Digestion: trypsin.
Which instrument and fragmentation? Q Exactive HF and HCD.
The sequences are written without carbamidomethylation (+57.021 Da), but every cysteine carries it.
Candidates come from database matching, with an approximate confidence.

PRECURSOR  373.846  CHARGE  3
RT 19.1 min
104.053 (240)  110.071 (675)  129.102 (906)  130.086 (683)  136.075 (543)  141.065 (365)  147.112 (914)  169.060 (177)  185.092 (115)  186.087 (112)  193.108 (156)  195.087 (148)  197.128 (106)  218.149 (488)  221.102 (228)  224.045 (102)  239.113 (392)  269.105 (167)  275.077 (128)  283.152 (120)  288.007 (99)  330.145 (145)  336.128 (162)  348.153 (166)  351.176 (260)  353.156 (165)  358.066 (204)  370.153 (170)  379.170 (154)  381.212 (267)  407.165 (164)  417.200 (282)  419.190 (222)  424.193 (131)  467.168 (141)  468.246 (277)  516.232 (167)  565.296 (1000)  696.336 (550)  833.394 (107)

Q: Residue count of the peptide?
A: The peptide has 10 residues.

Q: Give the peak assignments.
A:
147.112,y1 +K
218.149,y2 +A
381.212,y3 +Y
468.246,y4 +S
565.296,y5 +P
283.152,y5(2+)
696.336,y6 +M
833.394,y7 +H
417.200,y7(2+)
186.087,b2 +AN
424.193,b4 +TH
129.102,y1-H2O
130.086,y1-NH3
516.232,y9-NH3(2+)
169.060,b2-NH3
407.165,b4-NH3
185.092,internal PS
221.102,internal TH-H2O
239.113,internal TH
269.105,internal HM
330.145,internal PSY-H2O
348.153,internal PSY
353.156,internal NTH
370.153,internal THM
419.190,internal PSYA
104.053,imm. M
110.071,imm. H
136.075,imm. Y

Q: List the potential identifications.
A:
1. ANTHMPSYAK (confidence 0.99)

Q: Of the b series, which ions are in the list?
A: b2 and b4.

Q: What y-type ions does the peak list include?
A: y1, y2, y3, y4, y5, y6 and y7.